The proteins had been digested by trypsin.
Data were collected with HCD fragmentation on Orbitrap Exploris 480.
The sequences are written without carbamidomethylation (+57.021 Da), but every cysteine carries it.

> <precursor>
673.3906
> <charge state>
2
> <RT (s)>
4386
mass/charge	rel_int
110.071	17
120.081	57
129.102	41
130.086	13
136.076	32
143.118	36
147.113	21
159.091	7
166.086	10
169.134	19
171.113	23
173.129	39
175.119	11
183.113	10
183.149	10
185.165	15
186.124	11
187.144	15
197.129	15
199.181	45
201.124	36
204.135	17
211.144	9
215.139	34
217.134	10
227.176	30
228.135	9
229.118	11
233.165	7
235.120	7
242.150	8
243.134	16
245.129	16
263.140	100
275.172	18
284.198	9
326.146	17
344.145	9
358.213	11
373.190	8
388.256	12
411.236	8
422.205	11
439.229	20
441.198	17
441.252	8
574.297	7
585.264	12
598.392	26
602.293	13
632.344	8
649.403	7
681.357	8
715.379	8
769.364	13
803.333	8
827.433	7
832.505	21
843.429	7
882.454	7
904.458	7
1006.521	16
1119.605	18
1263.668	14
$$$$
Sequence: LLIDDIQFLAGK [leaning]; alternatively LLIDDIQFIAGK [doubtful]
I/L variants: identical fragment masses.
Observed mass: 1344.767 Da
Peaks accounted for under the best match: 120.081 = imm(F); 129.102 = y1-H2O; 130.086 = y1-NH3; 147.113 = y1; 186.124 = y2-H2O; 199.181 = a2; 204.135 = y2; 227.176 = b2; 242.150 = internal LAG; 275.172 = y3; 344.145 = internal IDD; 388.256 = y4; 1006.521 = y9; 1119.605 = y10